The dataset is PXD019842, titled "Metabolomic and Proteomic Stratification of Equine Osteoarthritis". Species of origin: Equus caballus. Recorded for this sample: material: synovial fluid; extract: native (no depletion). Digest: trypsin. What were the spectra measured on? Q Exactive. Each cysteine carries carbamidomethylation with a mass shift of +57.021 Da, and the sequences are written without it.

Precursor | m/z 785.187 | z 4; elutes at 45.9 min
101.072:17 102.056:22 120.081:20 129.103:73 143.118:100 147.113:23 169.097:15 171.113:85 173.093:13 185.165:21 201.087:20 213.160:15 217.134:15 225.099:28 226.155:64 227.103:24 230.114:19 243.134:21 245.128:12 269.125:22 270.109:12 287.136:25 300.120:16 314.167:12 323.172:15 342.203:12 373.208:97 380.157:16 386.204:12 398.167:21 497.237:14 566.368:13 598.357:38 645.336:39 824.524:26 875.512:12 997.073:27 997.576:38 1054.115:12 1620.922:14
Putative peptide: unassigned